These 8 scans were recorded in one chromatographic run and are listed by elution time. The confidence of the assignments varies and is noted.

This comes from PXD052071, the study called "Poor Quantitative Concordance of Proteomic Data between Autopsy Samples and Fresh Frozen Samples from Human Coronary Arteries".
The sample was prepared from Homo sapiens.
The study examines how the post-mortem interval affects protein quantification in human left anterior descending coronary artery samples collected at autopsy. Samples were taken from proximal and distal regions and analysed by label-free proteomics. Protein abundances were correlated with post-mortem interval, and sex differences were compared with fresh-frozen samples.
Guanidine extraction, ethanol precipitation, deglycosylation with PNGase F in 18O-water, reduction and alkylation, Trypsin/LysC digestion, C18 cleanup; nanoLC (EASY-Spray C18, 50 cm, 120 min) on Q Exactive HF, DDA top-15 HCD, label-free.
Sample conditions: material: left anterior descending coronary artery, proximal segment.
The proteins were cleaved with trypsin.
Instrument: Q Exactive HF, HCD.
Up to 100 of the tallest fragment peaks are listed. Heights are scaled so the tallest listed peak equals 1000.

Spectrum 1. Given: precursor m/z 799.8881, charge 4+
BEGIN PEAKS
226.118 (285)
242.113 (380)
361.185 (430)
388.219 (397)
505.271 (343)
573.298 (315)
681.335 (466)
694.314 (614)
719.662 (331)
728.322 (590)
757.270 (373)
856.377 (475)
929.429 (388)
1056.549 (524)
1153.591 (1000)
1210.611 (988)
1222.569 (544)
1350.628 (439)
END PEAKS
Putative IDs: {"GAP[Oxidation]GEKGEGGPP[Oxidation]GVAGPP[Oxidation]GGSGPAGPP[Oxidation]GP[Oxidation]QGVKGER": "less likely, 30%"}
Precursor neutral mass: 3195.523 Da
Explained peaks:
- 361.19: y3 +GER
- 1056.55: y10
- 1153.59: y11 +P
- 1210.61: y12 +G
- 242.11: b3 +GAP[Oxidation]
- 856.38: b10
- 1222.57: b14
- 1350.63: b16 +AG
- 681.34: y14-NH3^2
- 226.12: internal AGP

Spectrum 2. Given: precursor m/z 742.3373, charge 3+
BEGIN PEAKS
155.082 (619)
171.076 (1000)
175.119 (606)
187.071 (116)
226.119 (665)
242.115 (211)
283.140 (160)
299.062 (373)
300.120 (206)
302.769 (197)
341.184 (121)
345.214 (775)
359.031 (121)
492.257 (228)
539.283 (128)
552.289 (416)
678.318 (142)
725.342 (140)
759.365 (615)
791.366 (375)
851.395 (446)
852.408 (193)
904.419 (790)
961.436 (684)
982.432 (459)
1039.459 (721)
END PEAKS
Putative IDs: {"RGPP[Oxidation]GAP[Oxidation]GEMGPQGP[Oxidation]P[Oxidation]GEP[Oxidation]GFR": "less likely, 35%"}
Precursor neutral mass: 2223.990 Da
Explained peaks:
- 175.12: y1 +R
- 492.26: y4 +P[Oxidation]GF
- 678.32: y6 +GE
- 791.37: y7 +P[Oxidation]
- 904.42: y8 +P[Oxidation]
- 961.44: y9 +G
- 552.29: b6
- 851.40: b9 +P[Oxidation]GE
- 982.43: b10 +M
- 1039.46: b11 +G
- 155.08: internal GP
- 171.08: internal P[Oxidation]G
- 187.07: internal GE
- 226.12: internal PQ
- 242.12: internal P[Oxidation]GA
- 283.14: internal GPQ
- 300.12: internal P[Oxidation]GE

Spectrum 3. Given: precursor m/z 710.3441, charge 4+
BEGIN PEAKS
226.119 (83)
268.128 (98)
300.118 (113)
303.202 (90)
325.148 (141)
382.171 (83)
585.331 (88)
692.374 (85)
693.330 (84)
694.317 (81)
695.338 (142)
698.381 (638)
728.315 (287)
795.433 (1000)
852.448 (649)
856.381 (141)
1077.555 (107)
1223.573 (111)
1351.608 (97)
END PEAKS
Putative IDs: {"GAP[Oxidation]GEKGEGGPP[Oxidation]GVAGPP[Oxidation]GGSGPAGPP[Oxidation]GPQGVK": "less likely, 30%"}
Precursor neutral mass: 2837.347 Da
Explained peaks:
- 303.20: y3 +GVK
- 585.33: y6 +GPQ
- 698.38: y7 +P[Oxidation]
- 795.43: y8 +P
- 852.45: y9 +G
- 1077.56: y12 +GPA
- 856.38: b10
- 226.12: internal PQ
- 268.13: internal GPP[Oxidation]
- 300.12: internal P[Oxidation]GE
- 325.15: internal GGPP[Oxidation]

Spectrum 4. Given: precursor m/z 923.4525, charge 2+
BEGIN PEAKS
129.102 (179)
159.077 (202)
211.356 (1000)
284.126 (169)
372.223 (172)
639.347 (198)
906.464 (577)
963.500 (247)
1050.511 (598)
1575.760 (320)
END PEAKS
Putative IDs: {"TGP[Oxidation]P[Oxidation]GPSGISGPP[Oxidation]GPP[Oxidation]GPAGK": "less likely, 15%", "TGPP[Oxidation]GP[Oxidation]SGISGPP[Oxidation]GPP[Oxidation]GPAGK": "less likely, 15%"}
Localization is not certain.
Precursor neutral mass: 1844.890 Da
Explained peaks (best match):
- 372.22: y4
- 639.35: y7 +PP[Oxidation]G
- 906.46: y10 +PP[Oxidation]G
- 963.50: y11 +G
- 1050.51: y12 +S
- 159.08: b2 +TG
- 129.10: y1-H2O
- 284.13: internal GP[Oxidation]P[Oxidation]

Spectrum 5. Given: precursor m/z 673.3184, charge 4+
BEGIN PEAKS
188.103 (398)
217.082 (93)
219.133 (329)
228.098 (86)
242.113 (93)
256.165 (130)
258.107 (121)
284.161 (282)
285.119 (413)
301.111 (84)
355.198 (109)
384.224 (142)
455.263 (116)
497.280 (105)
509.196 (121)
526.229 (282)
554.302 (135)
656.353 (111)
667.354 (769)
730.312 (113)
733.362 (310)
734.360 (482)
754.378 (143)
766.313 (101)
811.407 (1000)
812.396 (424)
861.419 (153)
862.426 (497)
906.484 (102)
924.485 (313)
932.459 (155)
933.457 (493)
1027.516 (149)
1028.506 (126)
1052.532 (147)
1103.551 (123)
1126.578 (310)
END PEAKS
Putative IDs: {"GFP[Oxidation]GNP[Oxidation]GAP[Oxidation]GSP[Oxidation]GPAGQQGAIGSP[Oxidation]GPAGPR": "less likely, 35%"}
Precursor neutral mass: 2689.244 Da
Explained peaks:
- 497.28: y5
- 554.30: y6 +G
- 667.35: y7 +P[Oxidation]
- 754.38: y8 +S
- 811.41: y9 +G
- 924.49: y10 +I
- 1052.53: y12 +GA
- 730.31: b8
- 906.48: y10-H2O
- 242.11: internal P[Oxidation]GA
- 258.11: internal P[Oxidation]GS
- 285.12: internal P[Oxidation]GN

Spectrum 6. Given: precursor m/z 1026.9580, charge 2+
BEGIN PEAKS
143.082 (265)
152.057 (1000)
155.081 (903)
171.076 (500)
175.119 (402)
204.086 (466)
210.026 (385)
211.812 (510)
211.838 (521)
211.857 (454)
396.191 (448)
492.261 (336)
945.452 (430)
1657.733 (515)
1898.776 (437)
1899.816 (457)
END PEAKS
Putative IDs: {"GPP[Oxidation]GAP[Oxidation]GEMGPQGPP[Oxidation]GEP[Oxidation]GFR": "less likely, 25%", "GPP[Oxidation]GAPGEM[Oxidation]GPQGPP[Oxidation]GEP[Oxidation]GFR": "less likely, 10%"}
Localization is not certain.
Precursor neutral mass: 2051.901 Da
Explained peaks (best match):
- 175.12: y1 +R
- 492.26: y4 +P[Oxidation]GF
- 945.45: y9
- 1657.73: y16
- 155.08: b2 +GP
- 396.19: b5 +P[Oxidation]GA

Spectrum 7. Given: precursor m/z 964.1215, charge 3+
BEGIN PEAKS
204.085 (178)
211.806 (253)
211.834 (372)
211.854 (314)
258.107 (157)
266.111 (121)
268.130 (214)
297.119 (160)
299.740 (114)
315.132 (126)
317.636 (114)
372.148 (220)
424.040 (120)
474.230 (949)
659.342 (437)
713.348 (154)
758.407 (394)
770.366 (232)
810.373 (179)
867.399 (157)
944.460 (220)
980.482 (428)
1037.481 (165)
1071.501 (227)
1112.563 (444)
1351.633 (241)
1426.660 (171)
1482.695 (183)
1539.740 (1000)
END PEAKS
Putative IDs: {"GEQGPP[Oxidation]GPP[Oxidation]GFQGLP[Oxidation]GP[Oxidation]SGPAGEVGKP[Oxidation]GER": "less likely, 30%"}
Precursor neutral mass: 2889.343 Da
Explained peaks:
- 474.23: y4
- 659.34: y6 +GK
- 758.41: y7 +V
- 944.46: y9 +GE
- 1112.56: y11 +PA
- 1426.66: y15
- 1539.74: y16 +P[Oxidation]
- 770.37: y16^2
- 315.13: b3 +GEQ
- 372.15: b4 +G
- 1351.63: b14
- 297.12: b3-H2O
- 258.11: internal EQ
- 268.13: internal GPP[Oxidation]

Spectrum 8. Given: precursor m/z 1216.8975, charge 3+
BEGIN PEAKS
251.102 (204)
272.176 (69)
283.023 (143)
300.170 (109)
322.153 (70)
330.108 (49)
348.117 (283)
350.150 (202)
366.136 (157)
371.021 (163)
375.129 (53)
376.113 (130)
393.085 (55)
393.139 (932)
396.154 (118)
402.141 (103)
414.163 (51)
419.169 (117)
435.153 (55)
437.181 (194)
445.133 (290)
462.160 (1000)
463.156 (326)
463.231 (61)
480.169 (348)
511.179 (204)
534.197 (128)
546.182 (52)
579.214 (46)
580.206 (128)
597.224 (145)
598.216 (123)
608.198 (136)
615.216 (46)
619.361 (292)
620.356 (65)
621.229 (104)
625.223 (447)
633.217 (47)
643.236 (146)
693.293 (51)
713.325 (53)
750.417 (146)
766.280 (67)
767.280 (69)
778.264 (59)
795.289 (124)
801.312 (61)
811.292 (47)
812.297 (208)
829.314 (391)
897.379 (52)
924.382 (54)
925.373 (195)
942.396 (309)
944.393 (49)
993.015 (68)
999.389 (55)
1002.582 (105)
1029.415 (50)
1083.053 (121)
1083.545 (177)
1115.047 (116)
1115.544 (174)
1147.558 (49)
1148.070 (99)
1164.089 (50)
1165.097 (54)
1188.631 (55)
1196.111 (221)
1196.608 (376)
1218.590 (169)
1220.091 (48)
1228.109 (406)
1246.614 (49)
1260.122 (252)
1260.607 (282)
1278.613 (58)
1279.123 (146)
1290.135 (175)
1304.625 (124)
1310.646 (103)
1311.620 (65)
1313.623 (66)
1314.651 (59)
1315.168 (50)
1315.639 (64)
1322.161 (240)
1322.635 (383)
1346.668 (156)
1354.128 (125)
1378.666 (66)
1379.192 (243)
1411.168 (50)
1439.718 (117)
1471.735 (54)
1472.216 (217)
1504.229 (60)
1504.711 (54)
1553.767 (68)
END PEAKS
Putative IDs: unidentified
Precursor neutral mass: 3647.671 Da